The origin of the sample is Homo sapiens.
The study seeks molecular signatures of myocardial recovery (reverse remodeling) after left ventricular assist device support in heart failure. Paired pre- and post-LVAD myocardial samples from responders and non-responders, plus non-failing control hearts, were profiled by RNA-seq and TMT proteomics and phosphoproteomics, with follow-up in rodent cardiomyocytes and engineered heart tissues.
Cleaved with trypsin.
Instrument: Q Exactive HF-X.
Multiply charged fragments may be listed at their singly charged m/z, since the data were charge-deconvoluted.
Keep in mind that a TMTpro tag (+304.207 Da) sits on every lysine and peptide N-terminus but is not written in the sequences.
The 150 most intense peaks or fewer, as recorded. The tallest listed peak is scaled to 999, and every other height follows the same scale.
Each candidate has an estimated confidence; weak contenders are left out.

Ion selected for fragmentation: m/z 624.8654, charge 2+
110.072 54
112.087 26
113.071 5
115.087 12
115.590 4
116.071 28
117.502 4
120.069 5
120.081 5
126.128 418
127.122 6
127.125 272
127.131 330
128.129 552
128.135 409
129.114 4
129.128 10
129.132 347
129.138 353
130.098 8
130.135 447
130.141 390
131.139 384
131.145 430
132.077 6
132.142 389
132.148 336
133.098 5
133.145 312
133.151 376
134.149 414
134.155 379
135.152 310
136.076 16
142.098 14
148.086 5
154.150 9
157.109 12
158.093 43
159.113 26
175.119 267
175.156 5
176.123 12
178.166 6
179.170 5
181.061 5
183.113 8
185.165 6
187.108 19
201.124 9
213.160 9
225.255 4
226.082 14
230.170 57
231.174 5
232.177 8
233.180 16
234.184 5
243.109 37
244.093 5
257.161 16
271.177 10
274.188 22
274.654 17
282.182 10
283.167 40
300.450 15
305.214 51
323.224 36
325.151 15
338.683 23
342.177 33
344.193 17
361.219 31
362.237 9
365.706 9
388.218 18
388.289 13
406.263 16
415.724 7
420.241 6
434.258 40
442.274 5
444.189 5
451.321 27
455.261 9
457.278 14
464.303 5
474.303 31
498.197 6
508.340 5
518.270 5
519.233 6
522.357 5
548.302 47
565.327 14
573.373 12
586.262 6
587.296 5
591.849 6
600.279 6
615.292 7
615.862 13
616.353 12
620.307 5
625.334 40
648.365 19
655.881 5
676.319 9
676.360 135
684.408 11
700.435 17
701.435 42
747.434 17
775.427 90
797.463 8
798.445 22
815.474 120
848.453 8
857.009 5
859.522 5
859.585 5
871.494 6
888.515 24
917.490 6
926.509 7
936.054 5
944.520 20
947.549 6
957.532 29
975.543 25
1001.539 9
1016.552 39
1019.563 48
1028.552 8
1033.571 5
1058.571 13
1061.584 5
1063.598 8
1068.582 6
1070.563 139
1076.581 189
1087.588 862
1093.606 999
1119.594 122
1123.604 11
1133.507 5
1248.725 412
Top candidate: ENQVLSVR 0.99
Modified residues: only the fixed ones | Elemental formula: C47[13C]7H94N14[15N]2O17 | Monoisotopic mass: 1247.7158 Da | Mass error: +0.3 ppm | Bonds covered: 7 of 7 | Protein: Bone marrow stromal antigen 2 (BST2, Q10589) | Order not shown by the fragments: none
Peak annotations:
- 112.087: imm. R-NH3
- 126.128: reporter ion
- 127.122: reporter ion
- 127.125: reporter ion
- 127.131: reporter ion
- 128.129: reporter ion
- 128.135: reporter ion
- 129.114: imm. R
- 129.128: reporter ion
- 129.132: reporter ion
- 129.138: reporter ion
- 130.135: reporter ion
- 130.141: reporter ion
- 131.139: reporter ion
- 131.145: reporter ion
- 132.142: reporter ion
- 132.148: reporter ion
- 133.145: reporter ion
- 133.151: reporter ion
- 134.149: reporter ion
- 134.155: reporter ion
- 135.152: reporter ion
- 157.109: y1-H2O
- 158.093: y1-NH3
- 175.119: y1
- 176.123: y1 isotope
- 257.161: y2-NH3
- 274.188: y2
- 305.214: cleaved tag
- 342.177: internal-NQV
- 344.193: y3-NH3
- 361.219: y3
- 406.263: a1
- 434.258: b1
- 455.261: internal-NQVL
- 457.278: y4-NH3
- 474.303: y4
- 548.302: b2
- 573.373: y5
- 615.862: p-H2O^2
- 616.353: p-NH3^2
- 648.365: a3
- 676.360: b3
- 684.408: y6-NH3
- 701.435: y6
- 747.434: a4
- 775.427: b4
- 797.463: y7-H2O
- 798.445: y7-NH3
- 815.474: y7
- 871.494: b5-NH3
- 888.515: b5
- 947.549: a6
- 957.532: b6-H2O
- 975.543: b6
- 1248.725: p